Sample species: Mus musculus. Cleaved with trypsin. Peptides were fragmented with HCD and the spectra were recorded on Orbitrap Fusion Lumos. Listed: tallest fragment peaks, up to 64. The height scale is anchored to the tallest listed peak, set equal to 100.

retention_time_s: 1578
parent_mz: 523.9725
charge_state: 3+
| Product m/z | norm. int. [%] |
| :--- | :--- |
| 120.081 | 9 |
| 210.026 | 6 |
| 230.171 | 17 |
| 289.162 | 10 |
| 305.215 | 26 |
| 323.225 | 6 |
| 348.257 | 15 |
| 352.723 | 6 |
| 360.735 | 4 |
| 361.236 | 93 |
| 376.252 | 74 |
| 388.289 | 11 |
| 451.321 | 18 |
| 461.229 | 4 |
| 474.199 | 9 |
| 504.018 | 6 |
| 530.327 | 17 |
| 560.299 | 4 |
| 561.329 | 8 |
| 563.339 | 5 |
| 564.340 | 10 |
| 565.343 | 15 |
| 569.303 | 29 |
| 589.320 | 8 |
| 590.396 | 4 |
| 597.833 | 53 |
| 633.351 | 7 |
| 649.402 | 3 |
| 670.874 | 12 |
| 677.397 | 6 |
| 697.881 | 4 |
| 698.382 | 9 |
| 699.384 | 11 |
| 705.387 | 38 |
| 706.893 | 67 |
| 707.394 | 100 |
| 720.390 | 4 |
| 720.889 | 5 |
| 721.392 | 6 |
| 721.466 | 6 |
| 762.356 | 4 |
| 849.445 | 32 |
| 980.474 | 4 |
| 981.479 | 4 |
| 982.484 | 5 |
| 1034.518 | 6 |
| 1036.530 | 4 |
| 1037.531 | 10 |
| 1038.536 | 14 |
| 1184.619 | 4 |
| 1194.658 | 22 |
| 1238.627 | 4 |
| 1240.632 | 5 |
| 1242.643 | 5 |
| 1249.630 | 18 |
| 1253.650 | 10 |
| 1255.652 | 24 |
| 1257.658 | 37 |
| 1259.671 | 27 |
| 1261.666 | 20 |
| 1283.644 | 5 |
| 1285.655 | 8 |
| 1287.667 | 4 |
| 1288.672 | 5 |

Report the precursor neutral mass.
Subtract 1.00728 from the m/z and multiply the result by 3: 1568.896 Da.

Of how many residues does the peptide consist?
Length: 9 residues.

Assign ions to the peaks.
120.081,imm. F
305.215,whole tag
348.257,a1
352.723,y3-NH3^2
361.236,y3^2
376.252,b1
451.321,y1
474.199,int. PGFGD
530.327,b3
560.299,b8^2
589.320,y8-NH3^2
590.396,y2-NH3
597.833,y8^2
649.402,a4
677.397,b4
721.466,y3
849.445,b6
1194.658,y8

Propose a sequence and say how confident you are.
(tmtpro)-APGFGDNRK(tmtpro)
Confidence: very strong
Other contenders: n/a

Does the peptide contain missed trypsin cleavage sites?
The sequence shows 1: after R8.

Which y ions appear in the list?
y1, y3 and y8.